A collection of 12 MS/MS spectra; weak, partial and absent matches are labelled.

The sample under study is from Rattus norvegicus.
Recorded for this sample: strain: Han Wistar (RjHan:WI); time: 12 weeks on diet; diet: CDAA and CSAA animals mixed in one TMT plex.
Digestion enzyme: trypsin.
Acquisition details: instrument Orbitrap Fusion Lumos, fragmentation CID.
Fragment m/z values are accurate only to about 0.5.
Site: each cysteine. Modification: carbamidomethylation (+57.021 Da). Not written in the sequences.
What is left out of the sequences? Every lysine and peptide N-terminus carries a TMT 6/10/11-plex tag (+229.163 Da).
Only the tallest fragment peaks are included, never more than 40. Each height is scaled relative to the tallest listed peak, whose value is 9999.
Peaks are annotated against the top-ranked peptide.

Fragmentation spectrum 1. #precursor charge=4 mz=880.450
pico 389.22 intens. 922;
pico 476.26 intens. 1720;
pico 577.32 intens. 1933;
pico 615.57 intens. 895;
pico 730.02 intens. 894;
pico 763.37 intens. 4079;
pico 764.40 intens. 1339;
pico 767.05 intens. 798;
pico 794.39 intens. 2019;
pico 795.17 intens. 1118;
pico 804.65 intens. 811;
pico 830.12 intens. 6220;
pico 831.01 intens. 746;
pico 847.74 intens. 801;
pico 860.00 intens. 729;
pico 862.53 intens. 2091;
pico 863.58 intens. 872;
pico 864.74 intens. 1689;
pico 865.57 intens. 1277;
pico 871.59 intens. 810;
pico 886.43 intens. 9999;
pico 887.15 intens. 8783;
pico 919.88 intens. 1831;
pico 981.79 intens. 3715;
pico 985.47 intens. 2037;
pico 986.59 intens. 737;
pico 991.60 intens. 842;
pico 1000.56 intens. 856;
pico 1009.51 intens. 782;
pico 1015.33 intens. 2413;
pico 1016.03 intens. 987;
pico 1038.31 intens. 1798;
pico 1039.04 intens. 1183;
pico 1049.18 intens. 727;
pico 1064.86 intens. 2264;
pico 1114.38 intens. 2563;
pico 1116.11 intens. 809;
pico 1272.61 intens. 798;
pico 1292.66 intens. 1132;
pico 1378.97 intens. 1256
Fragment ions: 389.22 is y3 | 476.26 is y4 | 577.32 is y5 | 763.37 is y6 | 862.53 is y7 | 1292.66 is y11 | 615.57 is b7^2+ | 730.02 is b9^2+ | 794.39 is b10^2+ | 830.12 is b11^2+ | 886.43 is b12^2+ | 1015.33 is b14^2+ | 1064.86 is b15^2+ | 1114.38 is b16^2+ | 1378.97 is b21^2+ | 764.40 is y6 13C | 863.58 is y7 13C
Peptide matches:
1. ALN[Deamidated]DLKDQTEAIPCVVGDEEVWTSDVR, probability 70%
2. ALNDLKDQ[Deamidated]TEAIPCVVGDEEVWTSDVR, probability 15%
3. something else, probability 15%
The fragments leave the site open.

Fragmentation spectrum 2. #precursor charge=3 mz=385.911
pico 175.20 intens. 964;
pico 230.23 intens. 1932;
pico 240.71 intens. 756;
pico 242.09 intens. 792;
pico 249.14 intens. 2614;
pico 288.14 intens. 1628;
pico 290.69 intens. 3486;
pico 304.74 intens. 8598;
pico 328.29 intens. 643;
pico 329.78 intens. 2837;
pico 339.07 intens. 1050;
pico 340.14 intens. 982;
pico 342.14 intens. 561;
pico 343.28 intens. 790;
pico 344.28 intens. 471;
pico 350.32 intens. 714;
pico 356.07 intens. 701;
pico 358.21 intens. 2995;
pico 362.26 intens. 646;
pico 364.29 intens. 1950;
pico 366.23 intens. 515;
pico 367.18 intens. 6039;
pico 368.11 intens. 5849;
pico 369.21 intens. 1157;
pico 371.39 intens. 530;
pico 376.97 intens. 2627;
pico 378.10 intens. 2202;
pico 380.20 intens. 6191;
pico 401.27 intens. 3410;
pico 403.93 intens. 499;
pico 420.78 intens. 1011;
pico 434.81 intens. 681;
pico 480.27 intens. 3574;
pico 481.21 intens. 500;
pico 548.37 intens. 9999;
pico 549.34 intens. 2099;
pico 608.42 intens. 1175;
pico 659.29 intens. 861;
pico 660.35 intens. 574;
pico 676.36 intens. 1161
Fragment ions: 175.20 is y1 | 288.14 is y2 | 401.27 is y3 | 548.37 is y4 | 676.36 is y5 | 367.18 is b1 | 480.27 is b2 | 240.71 is b2^2+ | 608.42 is b3 | 304.74 is b3^2+ | 434.81 is b5^2+ | 339.07 is y5^2+ or a1 | 380.20 is parent-H2O^3+ | 481.21 is b2 13C | 549.34 is y4 13C
Peptide matches:
1. HLQFLIR, probability 99%
Mods: only the fixed ones

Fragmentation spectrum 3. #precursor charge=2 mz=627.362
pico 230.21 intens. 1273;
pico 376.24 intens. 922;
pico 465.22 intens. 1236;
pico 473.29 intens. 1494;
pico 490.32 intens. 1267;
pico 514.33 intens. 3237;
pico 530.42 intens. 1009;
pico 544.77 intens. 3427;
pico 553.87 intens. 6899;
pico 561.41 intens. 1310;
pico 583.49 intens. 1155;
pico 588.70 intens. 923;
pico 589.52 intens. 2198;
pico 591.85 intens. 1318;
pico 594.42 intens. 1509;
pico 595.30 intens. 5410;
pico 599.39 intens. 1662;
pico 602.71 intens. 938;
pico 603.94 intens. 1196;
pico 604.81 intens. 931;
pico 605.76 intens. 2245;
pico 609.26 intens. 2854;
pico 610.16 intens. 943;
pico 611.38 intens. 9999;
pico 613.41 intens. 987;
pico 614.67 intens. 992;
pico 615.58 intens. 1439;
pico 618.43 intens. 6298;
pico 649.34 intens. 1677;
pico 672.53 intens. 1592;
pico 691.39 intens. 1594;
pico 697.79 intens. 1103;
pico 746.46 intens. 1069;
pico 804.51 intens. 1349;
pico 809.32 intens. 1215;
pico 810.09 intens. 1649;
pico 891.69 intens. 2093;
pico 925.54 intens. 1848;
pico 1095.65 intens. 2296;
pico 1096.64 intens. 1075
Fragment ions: 925.54 is y8 | 691.39 is b5 | 804.51 is b6 | 544.77 is b8^2+ | 618.43 is parent-H2O^2+
Peptide matches:
1. VGASFLQRF, probability 60%
2. something else, probability 40%

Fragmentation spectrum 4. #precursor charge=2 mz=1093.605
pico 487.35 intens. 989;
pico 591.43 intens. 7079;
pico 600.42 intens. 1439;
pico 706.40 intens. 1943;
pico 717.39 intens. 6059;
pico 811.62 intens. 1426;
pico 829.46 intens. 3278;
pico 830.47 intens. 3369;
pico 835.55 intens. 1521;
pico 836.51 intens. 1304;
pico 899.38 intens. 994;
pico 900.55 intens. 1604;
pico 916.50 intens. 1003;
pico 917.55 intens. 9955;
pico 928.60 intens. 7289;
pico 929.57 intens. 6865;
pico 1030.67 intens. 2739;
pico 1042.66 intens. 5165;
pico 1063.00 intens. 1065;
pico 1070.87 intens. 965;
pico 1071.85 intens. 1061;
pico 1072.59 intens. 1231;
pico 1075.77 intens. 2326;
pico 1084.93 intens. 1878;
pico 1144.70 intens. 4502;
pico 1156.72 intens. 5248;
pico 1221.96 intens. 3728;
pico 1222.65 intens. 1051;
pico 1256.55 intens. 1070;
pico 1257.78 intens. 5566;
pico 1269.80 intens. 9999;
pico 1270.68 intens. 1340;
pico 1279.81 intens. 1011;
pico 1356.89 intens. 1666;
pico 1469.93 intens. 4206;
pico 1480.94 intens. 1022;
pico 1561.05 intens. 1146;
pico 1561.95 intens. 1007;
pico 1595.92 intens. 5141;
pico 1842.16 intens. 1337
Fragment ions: 591.43 is y3 | 706.40 is y4 | 917.55 is y6 | 1030.67 is y7 | 1144.70 is y8 | 1257.78 is y9 | 1356.89 is y10 | 1469.93 is y11 | 1842.16 is y15 | 717.39 is b5 | 830.47 is b6 | 1042.66 is b8 | 1156.72 is b9 | 1269.80 is b10 | 1480.94 is b12 | 1595.92 is b13 | 900.55 is y6-NH3 | 1084.93 is parent-H2O^2+ | 1270.68 is b10 13C
Peptide matches:
1. DGSIDLVINLPNN[Deamidated]NTK, probability 98%
Mods: deamidation on N13

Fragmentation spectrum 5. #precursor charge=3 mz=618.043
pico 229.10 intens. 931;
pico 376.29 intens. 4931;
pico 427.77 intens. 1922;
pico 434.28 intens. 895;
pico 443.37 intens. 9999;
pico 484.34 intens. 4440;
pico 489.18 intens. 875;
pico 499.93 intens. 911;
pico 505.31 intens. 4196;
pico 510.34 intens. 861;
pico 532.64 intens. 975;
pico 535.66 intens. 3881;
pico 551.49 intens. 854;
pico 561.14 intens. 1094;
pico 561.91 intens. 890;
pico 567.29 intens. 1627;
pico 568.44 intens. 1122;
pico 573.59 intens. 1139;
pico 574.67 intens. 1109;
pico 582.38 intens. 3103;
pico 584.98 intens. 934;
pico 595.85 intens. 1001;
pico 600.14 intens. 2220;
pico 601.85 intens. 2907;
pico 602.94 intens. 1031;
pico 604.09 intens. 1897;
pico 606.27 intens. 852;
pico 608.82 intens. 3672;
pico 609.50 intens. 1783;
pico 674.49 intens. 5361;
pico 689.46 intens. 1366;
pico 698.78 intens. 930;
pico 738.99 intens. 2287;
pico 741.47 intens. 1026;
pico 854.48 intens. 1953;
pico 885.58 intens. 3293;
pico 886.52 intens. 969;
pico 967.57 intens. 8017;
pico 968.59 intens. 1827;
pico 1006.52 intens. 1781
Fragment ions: 376.29 is y1 | 505.31 is y2 | 689.46 is y4 | 885.58 is y6 | 443.37 is y6^2+ | 499.93 is y7^2+ | 741.47 is b5 | 854.48 is b6 | 427.77 is b6^2+ | 967.57 is b7 | 484.34 is b7^2+ | 582.38 is b9^2+ | 674.49 is b11^2+ | 738.99 is b12^2+ | 434.28 is y6-H2O^2+ | 573.59 is b9-H2O^2+ | 608.82 is b10-H2O^2+ | 886.52 is y6 13C | 968.59 is b7 13C
Peptide matches:
1. GIPEDIIPVAIEK, probability 99%
Mods: only the fixed ones

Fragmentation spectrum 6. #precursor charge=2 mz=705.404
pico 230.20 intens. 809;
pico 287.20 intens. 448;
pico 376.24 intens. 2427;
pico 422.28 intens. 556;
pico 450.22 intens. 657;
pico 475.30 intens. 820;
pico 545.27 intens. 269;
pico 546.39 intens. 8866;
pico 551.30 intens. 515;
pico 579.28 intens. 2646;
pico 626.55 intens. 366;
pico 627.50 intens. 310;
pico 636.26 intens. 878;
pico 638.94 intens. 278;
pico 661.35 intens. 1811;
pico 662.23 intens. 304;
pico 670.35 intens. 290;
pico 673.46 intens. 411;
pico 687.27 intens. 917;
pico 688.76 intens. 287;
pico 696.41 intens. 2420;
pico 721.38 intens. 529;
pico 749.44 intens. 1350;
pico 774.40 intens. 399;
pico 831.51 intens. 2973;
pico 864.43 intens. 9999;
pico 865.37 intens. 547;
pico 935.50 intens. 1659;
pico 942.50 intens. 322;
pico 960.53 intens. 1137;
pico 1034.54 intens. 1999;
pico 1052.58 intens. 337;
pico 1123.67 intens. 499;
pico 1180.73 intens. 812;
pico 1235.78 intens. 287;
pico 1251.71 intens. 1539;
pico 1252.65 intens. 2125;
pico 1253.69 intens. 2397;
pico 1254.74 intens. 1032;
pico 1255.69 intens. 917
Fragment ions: 376.24 is y1 | 475.30 is y2 | 546.39 is y3 | 661.35 is y4 | 774.40 is y5 | 831.51 is y6 | 960.53 is y7 | 1123.67 is y8 | 287.20 is b1 | 450.22 is b2 | 579.28 is b3 | 636.26 is b4 | 749.44 is b5 | 864.43 is b6 | 935.50 is b7 | 1034.54 is b8 | 942.50 is y7-H2O | 422.28 is a2 | 551.30 is a3 | 721.38 is a5 | 696.41 is parent-H2O^2+ | 662.23 is y4 13C | 865.37 is b6 13C
Peptide matches:
1. GYEGIDAVK, probability 99%
Mods: only the fixed ones

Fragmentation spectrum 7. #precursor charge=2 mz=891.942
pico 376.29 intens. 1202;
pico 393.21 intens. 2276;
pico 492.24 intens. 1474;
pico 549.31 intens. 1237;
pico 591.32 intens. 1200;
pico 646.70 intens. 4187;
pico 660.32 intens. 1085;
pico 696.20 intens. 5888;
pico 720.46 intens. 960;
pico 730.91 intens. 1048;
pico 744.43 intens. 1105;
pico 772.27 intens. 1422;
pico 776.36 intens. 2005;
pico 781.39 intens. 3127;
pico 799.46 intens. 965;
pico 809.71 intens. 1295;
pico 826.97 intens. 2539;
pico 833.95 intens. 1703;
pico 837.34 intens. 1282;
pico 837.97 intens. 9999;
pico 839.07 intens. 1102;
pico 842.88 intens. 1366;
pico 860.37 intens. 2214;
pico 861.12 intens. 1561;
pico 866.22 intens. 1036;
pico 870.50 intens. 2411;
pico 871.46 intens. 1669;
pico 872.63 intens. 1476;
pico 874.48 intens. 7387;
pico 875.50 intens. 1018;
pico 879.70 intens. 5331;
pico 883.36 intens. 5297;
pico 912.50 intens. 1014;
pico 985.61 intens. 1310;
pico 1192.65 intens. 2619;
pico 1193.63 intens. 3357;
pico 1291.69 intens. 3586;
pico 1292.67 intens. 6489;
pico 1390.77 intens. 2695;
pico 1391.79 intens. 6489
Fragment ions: 393.21 is y3 | 492.24 is y4 | 591.32 is y5 | 744.43 is b5 | 1192.65 is b9 | 1291.69 is b10 | 1390.77 is b11 | 883.36 is parent-H2O^2+
Peptide matches:
1. QLADSSM[Oxidation]DVVVCTL, probability 80%
2. something else, probability 20%

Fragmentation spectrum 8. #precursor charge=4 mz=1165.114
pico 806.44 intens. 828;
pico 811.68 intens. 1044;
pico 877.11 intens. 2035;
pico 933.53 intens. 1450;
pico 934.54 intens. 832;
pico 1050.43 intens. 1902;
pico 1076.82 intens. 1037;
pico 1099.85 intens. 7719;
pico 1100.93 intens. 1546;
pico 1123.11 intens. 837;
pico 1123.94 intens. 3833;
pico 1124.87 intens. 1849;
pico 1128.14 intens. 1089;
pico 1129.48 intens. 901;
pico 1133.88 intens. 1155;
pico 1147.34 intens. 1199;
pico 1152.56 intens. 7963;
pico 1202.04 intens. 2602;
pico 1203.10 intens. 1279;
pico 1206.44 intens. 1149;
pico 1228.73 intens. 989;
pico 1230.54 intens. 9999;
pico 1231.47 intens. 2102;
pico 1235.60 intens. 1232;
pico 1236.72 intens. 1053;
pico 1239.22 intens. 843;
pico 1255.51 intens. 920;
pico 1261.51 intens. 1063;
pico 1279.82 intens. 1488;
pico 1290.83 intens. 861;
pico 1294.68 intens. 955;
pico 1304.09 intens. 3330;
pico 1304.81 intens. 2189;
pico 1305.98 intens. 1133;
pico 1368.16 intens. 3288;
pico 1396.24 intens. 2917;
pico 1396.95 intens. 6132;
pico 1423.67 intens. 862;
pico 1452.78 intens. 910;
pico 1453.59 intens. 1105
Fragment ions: 1123.94 is y16^2+ | 1152.56 is y17^2+ | 1202.04 is y18^2+ | 1230.54 is y19^2+ | 1304.09 is y20^2+ | 1368.16 is y21^2+ | 1452.78 is y23^2+ | 806.44 is b5 | 1050.43 is b7 | 1235.60 is b9 | 1423.67 is b11 | 1099.85 is b18^2+ | 1128.14 is b19^2+ | 1206.44 is b21^2+ | 1279.82 is b22^2+ | 1236.72 is b9 13C
Peptide matches:
1. M[Oxidation]TEAQEDGQSTSELIGQFGVGFYSAFLVADKVIVTSK isolated at M+1, probability 90%
Mods: oxidation on M1

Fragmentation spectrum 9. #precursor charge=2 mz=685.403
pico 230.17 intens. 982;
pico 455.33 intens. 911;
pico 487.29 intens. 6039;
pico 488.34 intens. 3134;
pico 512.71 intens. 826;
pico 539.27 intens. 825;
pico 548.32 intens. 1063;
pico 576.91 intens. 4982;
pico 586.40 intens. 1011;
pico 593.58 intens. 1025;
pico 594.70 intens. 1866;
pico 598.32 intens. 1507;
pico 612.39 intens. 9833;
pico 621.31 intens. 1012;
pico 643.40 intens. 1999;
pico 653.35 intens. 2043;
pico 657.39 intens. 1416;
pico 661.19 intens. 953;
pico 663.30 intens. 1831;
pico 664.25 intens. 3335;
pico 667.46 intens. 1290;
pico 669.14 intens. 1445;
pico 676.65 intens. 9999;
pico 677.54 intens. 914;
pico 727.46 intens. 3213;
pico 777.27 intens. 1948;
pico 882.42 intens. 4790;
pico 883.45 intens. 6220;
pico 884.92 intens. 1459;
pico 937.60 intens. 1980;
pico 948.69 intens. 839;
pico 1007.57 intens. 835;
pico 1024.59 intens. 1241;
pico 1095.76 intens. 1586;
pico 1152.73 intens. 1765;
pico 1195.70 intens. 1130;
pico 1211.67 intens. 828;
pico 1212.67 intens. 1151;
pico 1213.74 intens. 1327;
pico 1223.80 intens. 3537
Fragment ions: 643.40 is y7 | 598.32 is b3 | 727.46 is b4 | 937.60 is b6 | 1024.59 is b7 | 1095.76 is b8 | 548.32 is b8^2+ | 1152.73 is b9 | 576.91 is b9^2+ | 1223.80 is b10 | 612.39 is b10^2+ | 1007.57 is b7-NH3 | 676.65 is parent-H2O^2+
Peptide matches:
1. LRVEPLSAGAQ, probability 99%
Mods: only the fixed ones

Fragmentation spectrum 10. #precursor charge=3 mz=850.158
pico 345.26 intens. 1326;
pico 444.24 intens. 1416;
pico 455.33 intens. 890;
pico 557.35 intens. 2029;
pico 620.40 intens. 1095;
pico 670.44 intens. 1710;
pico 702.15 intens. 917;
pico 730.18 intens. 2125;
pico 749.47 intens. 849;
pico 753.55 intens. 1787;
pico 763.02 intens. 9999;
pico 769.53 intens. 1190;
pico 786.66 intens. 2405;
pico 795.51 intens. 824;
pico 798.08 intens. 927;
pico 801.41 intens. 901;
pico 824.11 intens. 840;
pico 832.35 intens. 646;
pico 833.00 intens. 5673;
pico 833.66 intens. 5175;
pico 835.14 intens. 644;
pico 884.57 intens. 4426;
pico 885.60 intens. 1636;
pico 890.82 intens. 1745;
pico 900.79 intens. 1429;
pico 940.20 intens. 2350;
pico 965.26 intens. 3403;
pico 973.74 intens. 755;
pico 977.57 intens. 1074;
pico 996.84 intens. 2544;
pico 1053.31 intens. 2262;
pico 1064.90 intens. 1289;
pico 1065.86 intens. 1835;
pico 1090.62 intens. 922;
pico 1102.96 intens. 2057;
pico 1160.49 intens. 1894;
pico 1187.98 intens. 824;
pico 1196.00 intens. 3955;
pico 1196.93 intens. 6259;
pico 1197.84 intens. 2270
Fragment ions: 620.40 is y3 | 749.47 is y4 | 977.57 is y6 | 1090.62 is y7 | 833.00 is y10^2+ | 890.82 is y11^2+ | 940.20 is y12^2+ | 996.84 is y13^2+ | 1053.31 is y14^2+ | 1102.96 is y15^2+ | 345.26 is b1 | 444.24 is b2 | 557.35 is b3 | 670.44 is b4 | 769.53 is b5 | 884.57 is b6 | 730.18 is b9^2+ | 786.66 is b10^2+ | 900.79 is b12^2+ | 965.26 is b13^2+ | 763.02 is b14^3+ | 824.11 is y10-H2O^2+ | 885.60 is b6 13C
Peptide matches:
1. DVIIVDCGKIEVEKPF, probability 99%
Mods: only the fixed ones

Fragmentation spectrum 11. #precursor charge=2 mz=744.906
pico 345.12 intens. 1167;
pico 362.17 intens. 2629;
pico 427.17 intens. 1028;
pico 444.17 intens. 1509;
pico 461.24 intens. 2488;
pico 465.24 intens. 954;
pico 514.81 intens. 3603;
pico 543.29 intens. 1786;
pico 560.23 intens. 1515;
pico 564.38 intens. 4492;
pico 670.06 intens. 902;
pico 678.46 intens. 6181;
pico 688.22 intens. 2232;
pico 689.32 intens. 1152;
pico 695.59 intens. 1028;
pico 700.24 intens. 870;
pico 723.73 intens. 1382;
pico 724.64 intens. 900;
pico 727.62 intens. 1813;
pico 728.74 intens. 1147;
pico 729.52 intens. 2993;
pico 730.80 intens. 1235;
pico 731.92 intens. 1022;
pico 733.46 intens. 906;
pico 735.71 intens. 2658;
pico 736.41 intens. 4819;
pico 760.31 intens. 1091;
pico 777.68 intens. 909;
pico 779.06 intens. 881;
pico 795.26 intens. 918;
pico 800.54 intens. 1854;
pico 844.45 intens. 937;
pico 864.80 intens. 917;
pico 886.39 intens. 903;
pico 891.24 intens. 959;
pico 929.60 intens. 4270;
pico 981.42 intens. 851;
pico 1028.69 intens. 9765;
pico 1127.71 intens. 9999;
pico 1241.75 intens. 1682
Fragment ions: 362.17 is y3 | 461.24 is y4 | 560.23 is y5 | 689.32 is y6 | 760.31 is y7 | 729.52 is b5 | 800.54 is b6 | 929.60 is b7 | 1028.69 is b8 | 1127.71 is b9 | 1241.75 is b10 | 345.12 is y3-NH3 | 444.17 is y4-NH3 | 543.29 is y5-NH3 or b3
Peptide matches:
1. LVTSVAEVVNND, probability 99%
Mods: only the fixed ones

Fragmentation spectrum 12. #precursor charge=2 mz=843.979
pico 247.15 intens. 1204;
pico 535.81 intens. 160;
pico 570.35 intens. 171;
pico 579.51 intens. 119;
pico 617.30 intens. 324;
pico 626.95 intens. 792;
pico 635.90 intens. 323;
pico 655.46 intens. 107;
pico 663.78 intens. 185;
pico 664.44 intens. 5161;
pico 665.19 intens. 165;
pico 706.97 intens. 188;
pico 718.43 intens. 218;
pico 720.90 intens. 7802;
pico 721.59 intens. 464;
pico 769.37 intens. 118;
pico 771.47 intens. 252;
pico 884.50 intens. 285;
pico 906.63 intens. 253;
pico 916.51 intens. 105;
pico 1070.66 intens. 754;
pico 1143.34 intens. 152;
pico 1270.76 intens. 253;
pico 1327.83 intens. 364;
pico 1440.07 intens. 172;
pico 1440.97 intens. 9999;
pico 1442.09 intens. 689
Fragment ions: 247.15 is y2 | 617.30 is y6 | 916.51 is y9 | 771.47 is b5 | 884.50 is b6 | 1070.66 is b8 | 1270.76 is b10 | 1327.83 is b11 | 1440.97 is b12 | 1442.09 is b12 13C
Peptide matches:
1. LISEVIGESLGIPM, probability 90%
Mods: only the fixed ones